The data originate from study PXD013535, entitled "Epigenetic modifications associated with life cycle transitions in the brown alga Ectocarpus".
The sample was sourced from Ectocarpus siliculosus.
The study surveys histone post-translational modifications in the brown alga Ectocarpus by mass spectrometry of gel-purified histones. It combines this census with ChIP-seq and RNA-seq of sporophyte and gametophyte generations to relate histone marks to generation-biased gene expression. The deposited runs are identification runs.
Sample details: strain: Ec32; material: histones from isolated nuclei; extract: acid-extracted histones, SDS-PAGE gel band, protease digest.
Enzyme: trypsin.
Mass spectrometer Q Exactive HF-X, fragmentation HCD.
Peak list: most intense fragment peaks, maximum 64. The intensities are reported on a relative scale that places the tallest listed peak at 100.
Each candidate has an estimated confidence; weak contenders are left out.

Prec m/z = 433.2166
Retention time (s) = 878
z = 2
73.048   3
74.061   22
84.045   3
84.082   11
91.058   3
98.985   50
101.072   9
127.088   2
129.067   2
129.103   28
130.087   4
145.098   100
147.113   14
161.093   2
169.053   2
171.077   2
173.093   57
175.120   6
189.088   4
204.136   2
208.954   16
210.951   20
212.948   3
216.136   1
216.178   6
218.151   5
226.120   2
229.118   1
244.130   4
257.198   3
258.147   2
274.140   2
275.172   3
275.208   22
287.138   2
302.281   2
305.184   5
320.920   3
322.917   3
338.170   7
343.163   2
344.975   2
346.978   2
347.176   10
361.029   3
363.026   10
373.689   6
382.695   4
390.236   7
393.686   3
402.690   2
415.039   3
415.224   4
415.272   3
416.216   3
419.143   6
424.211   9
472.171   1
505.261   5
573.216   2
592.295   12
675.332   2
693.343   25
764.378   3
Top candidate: TATSDDKK (confidence 0.99)
Theoretical neutral mass: 864.4189 Da | Error: -0.3 ppm | Explained intensity: 67% | Backbone bonds with an ion: 7 of 7 | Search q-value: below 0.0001 | From protein: Nascent polypeptide-associated complex subunit beta (Esi_0063_0123, D7G5C4) | Protein positions: 33-40 | Stretches of unproven order: none
Annotated peaks: a2 at 145.098, b2 at 173.093, y1-H2O at 129.103, y6 at 693.343, a1 at 74.061, y2 at 275.208, y1 at 147.113, y5 at 592.295, imm. K-NH3 at 84.082, y6^2 at 347.176, parent-H2O^2 at 424.211, y6-H2O^2 at 338.170, y3 at 390.236, y7-H2O^2 at 373.689, int. TSDD at 419.143, y4 at 505.261, y7^2 at 382.695, int. TS at 189.088, y4-H2O^2 at 244.130, y1-NH3 at 130.087, y7 at 764.378, y2-H2O at 257.198, b3 at 274.140, y6-H2O at 675.332, int. TS-CO at 161.093, b6-H2O at 573.216, int. TS-H2O at 171.077, b4-H2O at 343.163